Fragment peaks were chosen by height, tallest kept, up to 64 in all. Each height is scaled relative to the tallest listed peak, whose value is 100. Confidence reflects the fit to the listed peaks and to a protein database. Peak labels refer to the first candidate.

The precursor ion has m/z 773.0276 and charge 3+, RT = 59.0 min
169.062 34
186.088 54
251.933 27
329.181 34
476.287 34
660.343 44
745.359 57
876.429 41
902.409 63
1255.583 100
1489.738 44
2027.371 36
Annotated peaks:
- y8, 876.43
- y11, 1255.58
- y13^2, 745.36
- y16^2, 902.41
- b2, 186.09
- b2-17, 169.06
- internal TQV, 329.18
Assignment: GQTQVAENPHSEYGLTDSVER [good, 90%]
PTMs: none | Formula: C96H149N29O38 | Calculated mass: 2316.0618 Da | Precursor mass error: -0.4 ppm | Matched intensity: 67% | Source protein: Protein dpy-30 homolog (Dpy30, Q99LT0) | Termini: one end was not made by the enzyme

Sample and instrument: Biological source: Mus musculus. Peptides were generated by digestion with trypsin. Acquired on Orbitrap Exploris 480 with HCD.